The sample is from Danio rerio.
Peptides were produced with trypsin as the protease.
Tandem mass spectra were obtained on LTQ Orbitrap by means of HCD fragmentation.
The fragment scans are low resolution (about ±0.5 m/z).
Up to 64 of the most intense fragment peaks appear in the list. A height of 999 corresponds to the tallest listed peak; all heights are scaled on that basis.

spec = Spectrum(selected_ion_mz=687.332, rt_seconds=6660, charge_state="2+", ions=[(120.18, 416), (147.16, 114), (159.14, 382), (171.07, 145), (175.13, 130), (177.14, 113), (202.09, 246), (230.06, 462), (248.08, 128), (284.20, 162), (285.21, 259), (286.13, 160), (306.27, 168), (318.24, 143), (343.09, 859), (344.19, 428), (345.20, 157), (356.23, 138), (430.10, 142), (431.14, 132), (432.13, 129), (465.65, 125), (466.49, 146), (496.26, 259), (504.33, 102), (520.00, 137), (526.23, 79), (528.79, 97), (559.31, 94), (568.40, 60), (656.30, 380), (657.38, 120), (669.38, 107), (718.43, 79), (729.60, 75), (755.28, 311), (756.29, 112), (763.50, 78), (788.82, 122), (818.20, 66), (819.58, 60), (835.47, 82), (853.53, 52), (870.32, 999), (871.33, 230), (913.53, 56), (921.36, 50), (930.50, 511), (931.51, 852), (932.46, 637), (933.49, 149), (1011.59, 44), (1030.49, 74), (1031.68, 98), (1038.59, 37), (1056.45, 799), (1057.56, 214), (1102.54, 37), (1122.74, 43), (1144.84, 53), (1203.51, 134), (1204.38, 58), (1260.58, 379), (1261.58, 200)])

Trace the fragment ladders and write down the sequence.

Neutral precursor mass: 1372.649 Da, from m/z 687.332 at charge 2+.

y ions in order from the C-terminus, measured from water plus a proton (19.018):
y1 147.16: +128.14 = K/Q
y2 248.08: +100.92 = T
y4 496.26: +248.18 = possibly F + T, or M(+15.99) + T (order not shown)
y5 656.30: +160.04 = C(+57.02)
y6 755.28: +98.98 = V
y7 870.32: +115.04 = D
y8 1056.45: +186.13 = W
y9 1203.51: +147.06 = F
y10 1260.58: +57.07 = G
From the end of the y ladder to the whole peptide (MH+): 113.08 = L/I

The b ions, taken from the N-terminus, build up from a proton (1.007):
b2 171.07: +170.06 = possibly A + V, or G + L/I (order not shown)
b3 318.24: +147.17 = F
b4 504.33: +186.09 = W
b6 718.43: +214.10 = possibly D + V, or L/I + T (order not shown)

That gives LGFWDVC[Carbamidomethyl]<gap 248.18>T(K/Q); these steps do not settle the rest. Mass does not tell L from I, so L stands for either.

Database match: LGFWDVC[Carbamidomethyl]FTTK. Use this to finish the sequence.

Gap 248.18 -> FT (248.116)
The peptide's calculated mass is 1372.649 Da.

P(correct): 99%
Fragment ions:
120.18 → F immonium
147.16 → y1
159.14 → W immonium
171.07 → b2
248.08 → y2
318.24 → b3
496.26 → y4
504.33 → b4
528.79 → y8++
656.30 → y5
657.38 → y5 isotope
718.43 → b6
755.28 → y6
756.29 → y6 isotope
870.32 → y7
871.33 → y7 isotope
1038.59 → y8-H2O
1056.45 → y8
1057.56 → y8 isotope
1203.51 → y9
1204.38 → y9 isotope
1260.58 → y10
1261.58 → y10 isotope